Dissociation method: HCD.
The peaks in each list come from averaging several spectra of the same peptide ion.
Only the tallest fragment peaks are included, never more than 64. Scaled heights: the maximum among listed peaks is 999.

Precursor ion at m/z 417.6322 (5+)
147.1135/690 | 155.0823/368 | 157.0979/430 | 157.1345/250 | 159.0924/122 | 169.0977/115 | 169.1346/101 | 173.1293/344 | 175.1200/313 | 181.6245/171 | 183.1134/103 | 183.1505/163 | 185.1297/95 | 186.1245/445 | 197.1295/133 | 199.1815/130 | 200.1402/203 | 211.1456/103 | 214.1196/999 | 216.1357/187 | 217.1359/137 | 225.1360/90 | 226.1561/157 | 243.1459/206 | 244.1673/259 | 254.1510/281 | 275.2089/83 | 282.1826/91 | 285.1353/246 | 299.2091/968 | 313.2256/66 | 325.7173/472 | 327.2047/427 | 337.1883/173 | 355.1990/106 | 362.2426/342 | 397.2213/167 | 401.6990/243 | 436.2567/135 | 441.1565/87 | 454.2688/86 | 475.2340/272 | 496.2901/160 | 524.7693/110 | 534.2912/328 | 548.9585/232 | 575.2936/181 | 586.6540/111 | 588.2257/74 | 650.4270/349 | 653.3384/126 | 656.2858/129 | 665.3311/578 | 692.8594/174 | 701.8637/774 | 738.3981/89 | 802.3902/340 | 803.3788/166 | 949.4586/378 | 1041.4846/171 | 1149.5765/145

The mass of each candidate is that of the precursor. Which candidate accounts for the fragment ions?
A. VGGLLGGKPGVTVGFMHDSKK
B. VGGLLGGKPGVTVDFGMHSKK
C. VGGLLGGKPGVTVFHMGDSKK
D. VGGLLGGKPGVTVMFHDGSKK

C, namely VGGLLGGKPGVTVFHMGDSKK.

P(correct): 99%
Ion assignments: 214.1196: b3, 299.2091: a4, 701.8637: y13 2+, 147.1135: y1, 665.3311: y6, 186.1245: a3, 157.0979: b2, 327.2047: b4, 949.4586: y8, 155.0823: int(PG), 362.2426: y3, 802.3902: y7, 534.2912: y5, 254.1510: int(PGV), 475.2340: y8 2+, 285.1353: int(FH), 401.6990: y7 2+, 548.9585: y16 3+, 243.1459: int(GGK), 216.1357: int(SK), 575.2936: y10 2+, 692.8594: y13-H2O 2+, 181.6245: y3 2+, 226.1561: int(KP), 1149.5765: y10, 653.3384: y12 2+, 586.6540: y17 3+, 524.7693: y9 2+, 355.1990: int(PGVT), 441.1565: int(HMGD), 454.2688: int(PGVTV), 275.2089: y2